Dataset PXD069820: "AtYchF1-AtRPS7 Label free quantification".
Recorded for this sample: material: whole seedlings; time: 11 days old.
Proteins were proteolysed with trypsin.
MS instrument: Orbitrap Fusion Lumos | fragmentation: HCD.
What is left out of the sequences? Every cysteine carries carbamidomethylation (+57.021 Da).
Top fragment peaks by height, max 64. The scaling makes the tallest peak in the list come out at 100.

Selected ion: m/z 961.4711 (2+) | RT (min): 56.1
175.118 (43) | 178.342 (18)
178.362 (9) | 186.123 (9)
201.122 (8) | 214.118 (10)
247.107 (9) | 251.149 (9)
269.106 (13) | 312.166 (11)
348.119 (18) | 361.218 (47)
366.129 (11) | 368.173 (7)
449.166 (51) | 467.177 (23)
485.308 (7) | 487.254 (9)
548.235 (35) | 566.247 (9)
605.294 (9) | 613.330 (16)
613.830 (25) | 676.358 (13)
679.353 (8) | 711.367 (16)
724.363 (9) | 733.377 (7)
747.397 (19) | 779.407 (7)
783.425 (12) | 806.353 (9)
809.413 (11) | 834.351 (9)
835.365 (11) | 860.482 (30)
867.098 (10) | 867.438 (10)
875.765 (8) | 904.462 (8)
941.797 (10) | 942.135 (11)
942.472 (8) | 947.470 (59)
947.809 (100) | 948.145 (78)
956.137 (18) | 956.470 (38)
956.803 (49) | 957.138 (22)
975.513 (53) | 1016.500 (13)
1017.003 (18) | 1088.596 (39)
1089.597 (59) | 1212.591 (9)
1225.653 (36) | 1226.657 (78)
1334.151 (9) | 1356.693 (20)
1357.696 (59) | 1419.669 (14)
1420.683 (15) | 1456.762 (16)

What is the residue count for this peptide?
17 residues long.

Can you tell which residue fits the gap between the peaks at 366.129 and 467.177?
Between the peaks lies a gap of 101.048, matching threonine (T), for which the residue mass is 101.048.

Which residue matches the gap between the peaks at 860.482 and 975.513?
With a residue mass of 115.027, aspartate (D) matches the gap of 115.031.

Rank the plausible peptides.
1) DSYTVMHLDLASLDSVR (firm, 99%)

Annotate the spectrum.
175.118 y1
361.218 y3
676.358 y6
747.397 y7
860.482 y8
975.513 y9
1088.596 y10
1225.653 y11
613.330 y11++
1356.693 y12
366.129 b3
467.177 b4
566.247 b5
834.351 b7
348.119 b3-H2O
449.166 b4-H2O
548.235 b5-H2O
806.353 a7
368.173 internal-VMH
613.830 y11++ M+1